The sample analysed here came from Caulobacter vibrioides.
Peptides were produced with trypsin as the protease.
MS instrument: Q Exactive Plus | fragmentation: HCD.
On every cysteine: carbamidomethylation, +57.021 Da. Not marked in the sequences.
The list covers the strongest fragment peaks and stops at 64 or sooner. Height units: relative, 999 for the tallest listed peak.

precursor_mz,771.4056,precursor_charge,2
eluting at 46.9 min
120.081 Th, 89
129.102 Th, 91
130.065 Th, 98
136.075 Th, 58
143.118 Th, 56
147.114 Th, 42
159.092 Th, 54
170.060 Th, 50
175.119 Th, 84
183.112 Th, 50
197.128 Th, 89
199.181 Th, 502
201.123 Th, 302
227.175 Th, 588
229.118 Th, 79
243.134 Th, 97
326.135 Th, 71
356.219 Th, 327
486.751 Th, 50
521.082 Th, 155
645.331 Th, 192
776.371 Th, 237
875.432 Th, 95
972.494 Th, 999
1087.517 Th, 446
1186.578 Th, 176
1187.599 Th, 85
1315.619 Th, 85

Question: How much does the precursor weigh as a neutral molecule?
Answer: Neutral mass: 1540.797 Da; formula: (m/z − 1.00728) × 2.

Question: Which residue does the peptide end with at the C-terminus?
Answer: It is arginine (R).

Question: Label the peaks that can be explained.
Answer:
175.119 y1
645.331 y6
776.371 y7
875.432 y8
972.494 y9
486.751 y9^2
1087.517 y10
1186.578 y11
1315.619 y12
227.175 b2
356.219 b3
199.181 a2
197.128 internal PV
201.123 internal EV-CO
229.118 internal EV
243.134 internal LE

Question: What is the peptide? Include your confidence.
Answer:
  LLEVDPVMAAEQAR: 99%

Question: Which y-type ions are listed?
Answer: y1, y6, y7, y8, y9, y10, y11 and y12.

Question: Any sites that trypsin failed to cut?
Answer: Missed cleavages: none.

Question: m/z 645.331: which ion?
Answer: The peak at m/z 645.331 is y6: the last 6 residues (AAEQAR), charge 1+.

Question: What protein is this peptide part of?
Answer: Tetratricopeptide repeat family protein (CCNA_03228, A0A0H3CBU7), residues 22 to 35.